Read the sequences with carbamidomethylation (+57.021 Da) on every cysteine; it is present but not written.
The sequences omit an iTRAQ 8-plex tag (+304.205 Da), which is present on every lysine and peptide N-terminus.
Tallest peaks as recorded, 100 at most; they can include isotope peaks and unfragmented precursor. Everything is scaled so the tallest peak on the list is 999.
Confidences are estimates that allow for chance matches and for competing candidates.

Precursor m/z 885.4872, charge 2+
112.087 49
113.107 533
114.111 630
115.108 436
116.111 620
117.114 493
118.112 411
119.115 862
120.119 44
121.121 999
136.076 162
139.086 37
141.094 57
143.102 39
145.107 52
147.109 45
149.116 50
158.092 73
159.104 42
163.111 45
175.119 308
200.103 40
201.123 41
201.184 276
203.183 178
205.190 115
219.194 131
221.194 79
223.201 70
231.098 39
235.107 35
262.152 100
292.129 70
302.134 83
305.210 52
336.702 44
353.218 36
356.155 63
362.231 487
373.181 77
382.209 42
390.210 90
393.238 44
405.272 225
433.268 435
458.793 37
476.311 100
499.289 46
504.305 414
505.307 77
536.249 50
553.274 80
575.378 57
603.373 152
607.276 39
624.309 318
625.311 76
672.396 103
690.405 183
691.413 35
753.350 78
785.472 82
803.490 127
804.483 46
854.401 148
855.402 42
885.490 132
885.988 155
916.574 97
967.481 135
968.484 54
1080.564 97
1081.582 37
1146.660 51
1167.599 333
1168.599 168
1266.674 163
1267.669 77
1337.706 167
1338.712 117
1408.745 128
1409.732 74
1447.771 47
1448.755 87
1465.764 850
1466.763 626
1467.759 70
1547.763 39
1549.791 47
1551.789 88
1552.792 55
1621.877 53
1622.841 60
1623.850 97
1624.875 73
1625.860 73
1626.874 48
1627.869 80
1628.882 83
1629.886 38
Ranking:
1) GAAVSLLTEAYQSR (confidence 99%)
PTMs: only the fixed ones
Theoretical neutral mass: 1768.9626 Da
Backbone bonds with an ion: 13 of 13
Protein: Mg-protoporphyrin IX chelatase (PHATRDRAFT_50740, B7FTA2)
Neutral mass: 1768.960 Da
Order not fixed by the main ion series: none
Marked peaks: {"121.121": "tag reporter", "119.115": "tag reporter", "114.111": "tag reporter", "116.111": "tag reporter", "113.107": "tag reporter", "117.114": "tag reporter", "362.231": "b1", "115.108": "tag reporter", "433.268": "b2", "504.305": "b3", "118.112": "tag reporter", "1167.599": "y10", "624.309": "y5", "175.119": "y1", "405.272": "a2", "690.405": "b5", "1168.599": "y10 isotope", "1337.706": "y12", "1266.674": "y11", "136.076": "imm(Y)", "885.988": "prec++ isotope", "603.373": "b4", "854.401": "y7", "967.481": "y8", "885.490": "prec++", "1408.745": "y13", "803.490": "b6", "1338.712": "y12 isotope", "672.396": "b5-H2O", "476.311": "a3", "262.152": "y2", "916.574": "b7", "1080.564": "y9", "390.210": "y3", "302.134": "internal-TEA", "785.472": "b6-H2O", "553.274": "y4", "753.350": "y6", "505.307": "b3 isotope", "1267.669": "y11 isotope", "373.181": "y3-NH3", "625.311": "y5 isotope", "158.092": "y1-NH3", "292.129": "internal-YQ", "575.378": "a4", "968.484": "y8 isotope", "305.210": "cleaved tag", "1146.660": "b9", "536.249": "y4-NH3", "112.087": "imm(R-NH3)", "120.119": "tag reporter", "855.402": "y7 isotope", "201.123": "internal-SL", "231.098": "internal-TE", "607.276": "y5-NH3", "235.107": "internal-AY", "691.413": "b5 isotope"}

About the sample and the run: The material is from Phaeodactylum tricornutum. Experimental condition: material: cells. Peptides were generated by digestion with trypsin. The data come from LTQ Orbitrap Velos.